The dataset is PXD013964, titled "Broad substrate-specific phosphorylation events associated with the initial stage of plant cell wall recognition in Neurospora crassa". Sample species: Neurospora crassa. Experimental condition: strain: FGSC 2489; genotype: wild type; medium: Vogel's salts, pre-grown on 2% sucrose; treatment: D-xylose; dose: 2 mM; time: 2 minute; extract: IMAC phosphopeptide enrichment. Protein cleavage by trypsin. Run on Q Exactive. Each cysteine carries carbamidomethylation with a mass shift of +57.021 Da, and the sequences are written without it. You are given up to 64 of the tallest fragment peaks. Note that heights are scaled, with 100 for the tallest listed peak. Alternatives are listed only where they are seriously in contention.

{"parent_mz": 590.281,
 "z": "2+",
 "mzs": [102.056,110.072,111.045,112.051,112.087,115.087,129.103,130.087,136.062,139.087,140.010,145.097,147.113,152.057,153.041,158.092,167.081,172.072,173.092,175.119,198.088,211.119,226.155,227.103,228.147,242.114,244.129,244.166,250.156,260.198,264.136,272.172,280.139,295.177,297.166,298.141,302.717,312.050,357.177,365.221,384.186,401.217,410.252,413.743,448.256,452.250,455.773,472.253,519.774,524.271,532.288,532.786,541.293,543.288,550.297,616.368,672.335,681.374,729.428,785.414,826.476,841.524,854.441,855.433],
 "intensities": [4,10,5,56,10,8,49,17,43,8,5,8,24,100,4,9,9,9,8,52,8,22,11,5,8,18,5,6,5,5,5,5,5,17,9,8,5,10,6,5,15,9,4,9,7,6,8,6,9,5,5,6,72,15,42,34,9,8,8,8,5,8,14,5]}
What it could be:
- ARS[Phospho]IEAAPER (confident)
Molecular formula: C45H79N16O19P
Calculated mass: 1178.5445 Da
Share of listed intensity explained: 30%
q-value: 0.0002
Source protein: Major facilitator superfamily (MFS) profile domain-containing protein (NCU04418, Q7RZ56)
Location: 2-11
Neutral mass: 1178.547 Da
Order taken from the database: A1-R2, P8-E9
Labelled peaks: 102.056 [imm. E], 112.087 [imm. R-NH3], 158.092 [y1-NH3], 175.119 [y1], 211.119 [b2-NH3], 228.147 [b2], 297.166 [b3-H3PO4], 298.141 [APE internal], 384.186 [y3-NH3], 401.217 [y3], 410.252 [b4-H3PO4], 472.253 [y4], 541.293 [precursor-H3PO4²⁺], 543.288 [y5], 672.335 [y6], 681.374 [b7-H3PO4], 785.414 [y7], 854.441 [y8-H3PO4]